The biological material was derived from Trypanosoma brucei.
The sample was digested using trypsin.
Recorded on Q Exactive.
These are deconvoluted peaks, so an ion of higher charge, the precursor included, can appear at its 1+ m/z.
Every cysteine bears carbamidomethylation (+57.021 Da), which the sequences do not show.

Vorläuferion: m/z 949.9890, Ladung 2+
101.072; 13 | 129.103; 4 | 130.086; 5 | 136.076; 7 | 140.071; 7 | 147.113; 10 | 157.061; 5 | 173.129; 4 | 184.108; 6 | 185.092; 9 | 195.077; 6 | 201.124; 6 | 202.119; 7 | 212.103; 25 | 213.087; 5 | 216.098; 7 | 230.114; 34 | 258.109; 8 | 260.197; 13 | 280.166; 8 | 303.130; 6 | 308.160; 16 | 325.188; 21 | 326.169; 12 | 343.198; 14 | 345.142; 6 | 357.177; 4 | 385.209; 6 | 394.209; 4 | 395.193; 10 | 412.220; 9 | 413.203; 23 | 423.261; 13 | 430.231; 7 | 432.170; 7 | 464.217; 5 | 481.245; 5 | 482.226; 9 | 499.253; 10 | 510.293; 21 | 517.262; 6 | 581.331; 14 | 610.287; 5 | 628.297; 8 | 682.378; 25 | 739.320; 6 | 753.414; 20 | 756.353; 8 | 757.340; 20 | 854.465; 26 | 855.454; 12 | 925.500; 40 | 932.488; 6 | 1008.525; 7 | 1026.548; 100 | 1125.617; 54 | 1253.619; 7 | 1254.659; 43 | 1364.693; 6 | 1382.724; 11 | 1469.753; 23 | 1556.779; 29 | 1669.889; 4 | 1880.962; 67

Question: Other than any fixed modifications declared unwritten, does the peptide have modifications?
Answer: No, nothing to report.

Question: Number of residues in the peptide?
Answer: The peptide is 18 residues long.

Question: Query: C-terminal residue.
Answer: K = lysine.

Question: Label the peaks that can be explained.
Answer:
a1	101.072
y1-H2O	129.103
y1-NH3	130.086
imm Y	136.076
y1	147.113
LS-CO internal	173.129
LS internal	201.124
a2	202.119
b2-H2O	212.103
b2-NH3	213.087
SQ internal	216.098
b2	230.114
QE internal	258.109
y2	260.197
SSQ internal	303.130
b3-H2O	325.188
b3-NH3	326.169
b3	343.198
SQE internal	345.142
QEV internal	357.177
b4-H2O	412.220
b4-NH3	413.203
y3	423.261
b4	430.231
SSQE internal	432.170
b5-H2O	499.253
y4	510.293
b5	517.262
y5	581.331
b6-NH3	628.297
y6	682.378
y7	753.414
b7-H2O	756.353
b7-NH3	757.340
y8	854.465
y9	925.500
y10	1026.548
y11	1125.617
y12	1254.659
y13	1382.724
y14	1469.753
y15	1556.779

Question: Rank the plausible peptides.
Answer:
1) QTLSSQEVTATATASYLK (99%)

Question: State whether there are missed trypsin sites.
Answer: No site was missed.

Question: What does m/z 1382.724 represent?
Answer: The annotation at m/z 1382.724 is y13, which stands for the last 13 residues (QEVTATATASYLK), charge 1+.

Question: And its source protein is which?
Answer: Variant surface glycoprotein MITAT 1.2 (P26332), residues 111 to 128.